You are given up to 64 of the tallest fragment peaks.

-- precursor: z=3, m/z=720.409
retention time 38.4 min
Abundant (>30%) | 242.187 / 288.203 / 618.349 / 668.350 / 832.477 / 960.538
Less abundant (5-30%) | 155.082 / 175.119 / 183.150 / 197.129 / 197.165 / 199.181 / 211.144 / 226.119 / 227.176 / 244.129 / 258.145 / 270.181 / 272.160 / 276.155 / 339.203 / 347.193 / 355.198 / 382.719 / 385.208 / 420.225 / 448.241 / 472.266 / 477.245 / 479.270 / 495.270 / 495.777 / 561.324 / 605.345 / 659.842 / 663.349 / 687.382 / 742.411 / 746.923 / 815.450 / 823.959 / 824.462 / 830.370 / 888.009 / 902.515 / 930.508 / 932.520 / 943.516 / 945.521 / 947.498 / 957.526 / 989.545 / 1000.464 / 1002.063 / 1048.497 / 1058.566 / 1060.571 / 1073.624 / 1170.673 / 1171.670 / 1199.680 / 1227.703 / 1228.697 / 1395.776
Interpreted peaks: 155.082 = internal PG; 183.150 = internal PL-CO; 211.144 = internal PL; 226.119 = internal PAG; 242.187 = a2+; 244.129 = internal DK; 258.145 = y2-H2O+; 270.181 = b2+; 272.160 = y5-H2O++; 276.155 = y2+; 339.203 = internal PLQ; 347.193 = y3+; 382.719 = b7++; 385.208 = b3+; 420.225 = internal PGPPA; 448.241 = y4+; 477.245 = internal PGPPAG; 495.270 = b10++; 561.324 = y5+; 605.345 = y12-H2O++; 618.349 = y6+; 746.923 = y15++; 815.450 = y8-NH3+; 823.959 = y17++; 824.462 = y17++ isotope; 832.477 = y8+; 888.009 = y18++; 932.520 = b9+; 943.516 = y9-NH3+; 945.521 = y19++; 960.538 = y9+; 989.545 = b10+; 1002.063 = y20++; 1073.624 = y10+; 1170.673 = y11+; 1171.670 = y11+ isotope; 1199.680 = b12+; 1227.703 = y12+; 1228.697 = y12+ isotope; 1395.776 = y14+
Proposed peptide: [Carbamidomethyl]-VLDKPGPPAGPLQITGLTAEK
ID confidence: 0.80
Alternative assignments: anything else [0.20]
Observed mass: 2158.205 Da

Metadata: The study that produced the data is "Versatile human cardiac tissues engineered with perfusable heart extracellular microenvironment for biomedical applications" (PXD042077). Organism: Sus scrofa domesticus. Recorded for this sample: material: decellularized heart extracellular matrix hydrogel. The proteins had been digested by trypsin. Run on Q Exactive HF, fragmented with HCD.